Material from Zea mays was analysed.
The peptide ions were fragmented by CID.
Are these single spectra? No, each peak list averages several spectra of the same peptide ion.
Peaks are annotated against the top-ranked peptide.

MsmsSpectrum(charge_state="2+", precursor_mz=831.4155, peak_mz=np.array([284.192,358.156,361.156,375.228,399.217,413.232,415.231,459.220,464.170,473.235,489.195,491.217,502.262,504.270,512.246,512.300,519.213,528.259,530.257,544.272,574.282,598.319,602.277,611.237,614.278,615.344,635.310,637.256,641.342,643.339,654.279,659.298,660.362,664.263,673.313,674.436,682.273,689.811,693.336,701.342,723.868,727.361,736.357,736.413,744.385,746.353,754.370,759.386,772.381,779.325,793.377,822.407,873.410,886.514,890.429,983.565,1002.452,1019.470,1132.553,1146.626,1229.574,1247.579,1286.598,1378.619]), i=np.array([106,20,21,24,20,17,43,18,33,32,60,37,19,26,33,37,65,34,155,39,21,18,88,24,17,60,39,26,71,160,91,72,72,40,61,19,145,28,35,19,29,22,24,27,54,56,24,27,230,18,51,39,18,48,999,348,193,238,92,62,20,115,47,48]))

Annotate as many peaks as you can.
| m/z | ion |
|---|---|
| 375.228 | y3 |
| 504.270 | y4 |
| 635.310 | y5 |
| 736.357 | y6 |
| 793.377 | y7 |
| 890.429 | y8 |
| 1019.470 | y9 |
| 1132.553 | y10 |
| 1247.579 | y11 |
| 1378.619 | y12 |
| 689.811 | y12²⁺ |
| 746.353 | y13²⁺ |
| 284.192 | b3 |
| 415.231 | b4 |
| 530.257 | b5 |
| 643.339 | b6 |
| 772.381 | b7 |
| 873.410 | y8-NH3 |
| 1002.452 | y9-NH3 |
| 1229.574 | y11-H2O |
| 512.246 | b5-H2O |
| 754.370 | b7-H2O |
| 502.262 | a5 |
| 615.344 | a6 |
| 744.385 | a7 |
| 822.407 | prec-H2O²⁺ |
| 358.156 | internal-DLE |
| 459.220 | internal-VLMD |
| 473.235 | internal-LMDL |
| 489.195 | internal-MDLE |

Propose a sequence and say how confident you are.
AVLMDLEPGTMESIR
Confidence: 99%

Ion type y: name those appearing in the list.
y3, y4, y5, y6, y7, y8, y9, y10, y11, y12 and y13.

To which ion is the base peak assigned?
What appears at m/z 890.429 is y8, namely the last 8 residues (PGTMESIR), charge 1+.

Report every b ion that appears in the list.
b3, b4, b5, b6 and b7.